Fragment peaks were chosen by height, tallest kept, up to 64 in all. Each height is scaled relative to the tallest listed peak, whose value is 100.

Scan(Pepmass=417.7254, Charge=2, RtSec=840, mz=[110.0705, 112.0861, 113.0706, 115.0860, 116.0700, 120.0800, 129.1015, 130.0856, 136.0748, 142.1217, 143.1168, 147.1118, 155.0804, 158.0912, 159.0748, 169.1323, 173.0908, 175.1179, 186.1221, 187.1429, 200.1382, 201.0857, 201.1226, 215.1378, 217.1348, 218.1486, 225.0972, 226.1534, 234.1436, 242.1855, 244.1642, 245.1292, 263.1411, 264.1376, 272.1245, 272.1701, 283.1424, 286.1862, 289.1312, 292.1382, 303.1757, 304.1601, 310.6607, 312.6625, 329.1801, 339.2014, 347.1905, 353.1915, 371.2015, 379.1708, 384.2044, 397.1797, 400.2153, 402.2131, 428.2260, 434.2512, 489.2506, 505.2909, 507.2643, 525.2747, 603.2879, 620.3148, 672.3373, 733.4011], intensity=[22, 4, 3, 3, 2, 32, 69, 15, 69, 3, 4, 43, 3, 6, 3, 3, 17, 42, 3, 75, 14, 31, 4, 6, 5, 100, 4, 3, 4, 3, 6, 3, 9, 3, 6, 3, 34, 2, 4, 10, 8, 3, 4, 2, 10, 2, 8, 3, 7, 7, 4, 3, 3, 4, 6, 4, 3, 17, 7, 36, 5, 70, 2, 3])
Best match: TIDAMKR, 99%
Modified residues: none; Mass error: -8.0 ppm; Matched intensity: 27%; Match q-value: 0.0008; Source protein: Probable ribosome biogenesis protein RLP24 (RSL24D1, Q9UHA3); Position in protein: 89-95; Protein's organism: Homo sapiens; Precursor neutral mass: 833.436 Da; Residues the ladder does not order: M5-K6
Explained peaks: 112.0861 -> R-NH3 immonium, 158.0912 -> y1-NH3, 175.1179 -> y1, 187.1429 -> a2, 215.1378 -> b2, 286.1862 -> y2-NH3, 310.6607 -> y5^2+, 434.2512 -> y3, 505.2909 -> y4, 603.2879 -> y5-NH3, 620.3148 -> y5, 733.4011 -> y6

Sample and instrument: The sample was prepared from Homo sapiens. The sample: strain: A549; material: cell lysate immunoprecipitate; extract: anti-FLAG immunoprecipitation. Digestion protease: trypsin. Fragmentation was carried out by HCD, with Orbitrap Exploris 480 as the instrument.